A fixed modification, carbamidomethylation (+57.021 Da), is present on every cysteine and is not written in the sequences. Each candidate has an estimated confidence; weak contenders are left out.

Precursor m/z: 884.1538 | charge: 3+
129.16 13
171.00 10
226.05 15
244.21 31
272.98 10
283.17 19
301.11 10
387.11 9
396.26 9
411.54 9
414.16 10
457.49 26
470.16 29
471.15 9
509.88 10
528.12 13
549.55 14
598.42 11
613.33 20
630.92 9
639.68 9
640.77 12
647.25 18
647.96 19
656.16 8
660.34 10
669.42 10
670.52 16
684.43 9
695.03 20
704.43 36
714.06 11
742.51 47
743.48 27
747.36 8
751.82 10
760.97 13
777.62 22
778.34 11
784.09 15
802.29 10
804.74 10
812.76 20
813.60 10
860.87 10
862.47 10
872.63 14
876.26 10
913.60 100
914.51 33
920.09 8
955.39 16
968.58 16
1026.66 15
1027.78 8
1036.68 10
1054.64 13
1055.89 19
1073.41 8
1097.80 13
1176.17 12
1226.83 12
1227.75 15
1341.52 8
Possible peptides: {"GATALKAEPQSLGSIEALPFAKPEPK": 0.99}
PTMs: none
Elemental formula: C120H196N30O37
Theoretical neutral mass: 2649.4378 Da
Precursor error: +0.7 ppm
Intensity explained: 53%
Bonds covered: 14 of 25
Organism: Methylorubrum extorquens
Measured neutral mass: 2649.440 Da
Identified fragments:
m/z 244.21: y2
m/z 470.16: y4
m/z 598.42: y5
m/z 669.42: y6
m/z 913.60: y8
m/z 457.49: y8²⁺
m/z 1026.66: y9
m/z 1097.80: y10
m/z 549.55: y10²⁺
m/z 1226.83: y11
m/z 670.52: y12²⁺
m/z 714.06: y13²⁺
m/z 955.39: y18²⁺
m/z 301.11: b4
m/z 414.16: b5
m/z 1054.64: b11
m/z 528.12: b11²⁺
m/z 777.62: b16²⁺
m/z 283.17: b4-H2O
m/z 396.26: b5-H2O
m/z 1036.68: b11-H2O
m/z 129.16: b2 or y1-H2O
m/z 613.33: b7 or b13²⁺
m/z 742.51: y14²⁺ or b8
m/z 471.15: y4 M+1
m/z 914.51: y8 M+1
m/z 1027.78: y9 M+1

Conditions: The analysed material came from Methylorubrum extorquens PA1. The sample: strain: PA1; material: bacterial cells. Proteolytic enzyme: trypsin. For these measurements the instrument was Orbitrap Fusion and fragmentation was done by HCD. Fragment masses are of low resolution, good to about 0.5 m/z.